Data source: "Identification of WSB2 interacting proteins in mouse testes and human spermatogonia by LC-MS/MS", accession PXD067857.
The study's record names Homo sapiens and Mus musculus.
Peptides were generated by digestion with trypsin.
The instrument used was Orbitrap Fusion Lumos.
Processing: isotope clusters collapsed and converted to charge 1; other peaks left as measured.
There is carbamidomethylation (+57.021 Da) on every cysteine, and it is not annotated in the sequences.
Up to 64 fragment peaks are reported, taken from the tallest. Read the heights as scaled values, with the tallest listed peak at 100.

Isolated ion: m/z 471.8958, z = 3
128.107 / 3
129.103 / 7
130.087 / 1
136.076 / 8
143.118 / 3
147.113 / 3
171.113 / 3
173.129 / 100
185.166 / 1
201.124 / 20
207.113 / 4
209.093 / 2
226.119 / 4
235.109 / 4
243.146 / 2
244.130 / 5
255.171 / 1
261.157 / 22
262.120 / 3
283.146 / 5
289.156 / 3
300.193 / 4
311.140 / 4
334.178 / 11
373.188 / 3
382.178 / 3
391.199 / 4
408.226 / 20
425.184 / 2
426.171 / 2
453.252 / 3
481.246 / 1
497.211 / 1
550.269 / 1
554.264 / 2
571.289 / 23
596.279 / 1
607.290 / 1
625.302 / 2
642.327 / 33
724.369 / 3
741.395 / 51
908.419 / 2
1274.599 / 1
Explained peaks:
y1+	147.113
y7+	908.419
b5++	289.156
y1-H2O+	129.103
y1-NH3+	130.087
imm. Y	136.076
Putative peptide: VDYKAN[+0.9840]EWLM[+15.9949]K [45%]